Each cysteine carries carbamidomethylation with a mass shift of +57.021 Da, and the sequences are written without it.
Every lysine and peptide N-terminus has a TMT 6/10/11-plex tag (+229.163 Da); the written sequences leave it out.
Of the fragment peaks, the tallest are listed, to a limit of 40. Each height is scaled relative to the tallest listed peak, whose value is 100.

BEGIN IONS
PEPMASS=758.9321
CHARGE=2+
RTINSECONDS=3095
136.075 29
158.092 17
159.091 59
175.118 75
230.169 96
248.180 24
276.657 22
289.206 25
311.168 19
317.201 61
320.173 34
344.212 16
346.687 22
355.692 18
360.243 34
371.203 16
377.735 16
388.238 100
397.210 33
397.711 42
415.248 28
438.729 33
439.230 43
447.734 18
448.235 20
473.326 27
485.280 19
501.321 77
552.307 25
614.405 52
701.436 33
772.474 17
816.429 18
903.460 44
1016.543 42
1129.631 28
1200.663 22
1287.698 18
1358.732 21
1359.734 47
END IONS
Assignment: SAILSAQSAANVR (99%)
Mods: only the fixed ones
Chemical formula: C61[13C]4H114N19[15N]O21
Error: -5.0 ppm
Explained intensity: 56%
Cleavages seen: 8 of 12
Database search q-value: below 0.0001
Order not shown by the fragments: Q7-A10, N11-V12
Peaks accounted for: {"y1-NH3": 158.092, "y1": 175.118, "whole tag": 230.169, "a1": 289.206, "b1": 317.201, "a2": 360.243, "y3-NH3": 371.203, "b2": 388.238, "a3": 473.326, "b3": 501.321, "b4": 614.405, "b5": 701.436, "b6": 772.474, "y8": 816.429, "y9": 903.460, "y10": 1016.543, "b10": 1129.631, "y12": 1200.663}

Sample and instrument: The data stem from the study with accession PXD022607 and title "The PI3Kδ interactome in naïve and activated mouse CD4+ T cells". The specimen is from Mus musculus. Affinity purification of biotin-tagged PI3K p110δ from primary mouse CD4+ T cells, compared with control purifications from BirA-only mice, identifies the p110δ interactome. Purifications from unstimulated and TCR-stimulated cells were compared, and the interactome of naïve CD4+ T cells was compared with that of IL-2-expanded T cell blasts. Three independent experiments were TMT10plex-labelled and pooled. Sample details: material: CD4+ T cell blasts; extract: streptavidin affinity purification; mixed: p110δ-AviTag vs control pull-down, unstimulated vs TCR-stimulated. Digest: trypsin. Tandem mass spectra were obtained on Q Exactive Plus by means of HCD fragmentation.